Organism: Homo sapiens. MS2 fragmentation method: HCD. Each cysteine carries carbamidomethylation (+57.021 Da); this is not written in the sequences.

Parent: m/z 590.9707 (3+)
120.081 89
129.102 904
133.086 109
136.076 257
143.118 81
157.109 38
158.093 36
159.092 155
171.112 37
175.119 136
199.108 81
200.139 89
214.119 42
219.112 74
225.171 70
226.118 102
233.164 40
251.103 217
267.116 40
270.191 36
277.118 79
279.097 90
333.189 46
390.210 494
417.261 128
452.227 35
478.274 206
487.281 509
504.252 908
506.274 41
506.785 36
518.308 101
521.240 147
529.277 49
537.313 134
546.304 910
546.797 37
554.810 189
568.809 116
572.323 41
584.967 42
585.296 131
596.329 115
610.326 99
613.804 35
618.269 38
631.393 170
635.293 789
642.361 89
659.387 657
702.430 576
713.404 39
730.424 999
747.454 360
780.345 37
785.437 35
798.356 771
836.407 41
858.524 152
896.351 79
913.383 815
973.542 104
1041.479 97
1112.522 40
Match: RLFELAKDYMNGTGR, 0.99
PTMs: none; Calculated monoisotopic mass: 1769.8883 Da; Precursor error: +1.1 ppm; Matched intensity: 78%; Bond coverage: 12 of 14; Source protein: Nicotinamide/nicotinic acid mononucleotide adenylyltransferase 1 (NMNAT1, Q9HAN9); Residues: 26-40; Observed mass: 1769.890 Da; Residues the ladder does not order: R1-L2, T13-G14
What each peak is: 730.424 b6 | 546.304 b4 | 504.252 y5 | 913.383 y8 | 635.293 y6 | 798.356 y7 | 659.387 b5 | 702.430 a6 | 487.281 b8++ | 390.210 y4 | 136.076 imm Y | 251.103 int. DY-CO | 478.274 b8-H2O++ | 631.393 a5 | 858.524 b7 | 521.240 y9++ | 175.119 y1 | 585.296 parent-NH3+++ | 417.261 b3 | 568.809 b9++ | 973.542 b8 | 518.308 a4 | 1041.479 y9 | 279.097 int. DY | 642.361 b5-NH3 | 200.139 int. AK | 120.081 imm F | 896.351 y8-NH3 | 277.118 int. FE | 529.277 b4-NH3 | 333.189 y3 | 584.967 parent-H2O+++ | 1112.522 y10 | 713.404 b6-NH3 | 618.269 y6-NH3 | 157.109 y1-H2O | 780.345 y7-H2O | 158.093 y1-NH3 | 270.191 b2